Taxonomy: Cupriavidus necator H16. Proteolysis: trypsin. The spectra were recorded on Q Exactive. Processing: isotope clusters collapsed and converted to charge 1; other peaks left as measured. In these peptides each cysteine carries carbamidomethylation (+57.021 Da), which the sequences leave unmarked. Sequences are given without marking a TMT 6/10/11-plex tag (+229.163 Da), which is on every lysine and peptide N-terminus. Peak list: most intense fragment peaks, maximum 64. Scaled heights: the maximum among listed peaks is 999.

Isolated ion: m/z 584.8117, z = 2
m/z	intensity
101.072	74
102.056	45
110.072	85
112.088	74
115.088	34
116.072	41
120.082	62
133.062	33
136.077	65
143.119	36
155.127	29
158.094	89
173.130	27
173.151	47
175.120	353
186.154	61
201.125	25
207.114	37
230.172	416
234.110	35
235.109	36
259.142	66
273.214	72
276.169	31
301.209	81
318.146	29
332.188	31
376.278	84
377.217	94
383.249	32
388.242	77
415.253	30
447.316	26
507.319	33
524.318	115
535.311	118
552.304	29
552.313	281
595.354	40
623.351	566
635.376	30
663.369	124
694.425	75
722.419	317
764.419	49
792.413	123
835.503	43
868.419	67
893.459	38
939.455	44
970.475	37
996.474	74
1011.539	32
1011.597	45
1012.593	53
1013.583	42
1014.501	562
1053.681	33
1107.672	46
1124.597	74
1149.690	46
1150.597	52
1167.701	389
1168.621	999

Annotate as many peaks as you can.
175.120 y1 +R
276.169 y2 +T
377.217 y3 +T
868.419 y7
301.209 b1 +A
388.242 b2 +S
535.311 b3 +F
663.369 b4 +Q
792.413 b5 +E
893.459 b6 +T
158.094 y1-NH3
259.142 y2-NH3
273.214 a1
507.319 a3
635.376 a4
764.419 a5
1168.621 precursor
101.072 Imm-Q
102.056 Imm-E
112.088 Imm-R-NH3
120.082 Imm-F
230.172 cleaved tag

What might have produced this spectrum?
1. ASFQETTR [0.99]

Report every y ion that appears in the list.
y1, y2, y3 and y7.

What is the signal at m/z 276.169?
That peak, m/z 276.169, is y2: the last 2 residues (TR), charge 1+.

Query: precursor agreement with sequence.
The error is +0.1 ppm relative to the theoretical m/z of 584.8116.

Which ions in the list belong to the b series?
b1, b2, b3, b4, b5 and b6.